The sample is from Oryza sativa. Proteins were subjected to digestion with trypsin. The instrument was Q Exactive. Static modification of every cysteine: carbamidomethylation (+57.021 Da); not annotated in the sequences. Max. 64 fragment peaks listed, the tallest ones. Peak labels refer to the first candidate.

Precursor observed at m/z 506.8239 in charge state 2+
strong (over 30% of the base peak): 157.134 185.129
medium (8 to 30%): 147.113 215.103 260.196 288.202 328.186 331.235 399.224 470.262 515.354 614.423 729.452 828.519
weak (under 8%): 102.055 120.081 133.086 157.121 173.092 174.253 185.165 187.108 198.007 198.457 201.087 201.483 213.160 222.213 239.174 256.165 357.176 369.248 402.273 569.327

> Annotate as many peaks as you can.
- y1+, 147.113
- y2+, 260.196
- y3+, 331.235
- y4+, 402.273
- y5+, 515.354
- y6+, 614.423
- y7+, 729.452
- y8+, 828.519
- b2+, 185.129
- b4+, 399.224
- a2+, 157.134
- int. LV-CO, 185.165
- int. VD-CO, 187.108
- int. LV, 213.160
- int. VD, 215.103
- int. LAA, 256.165
- int. LVD, 328.186
- int. LAAL, 369.248

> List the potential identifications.
ALVDVLAALK 99%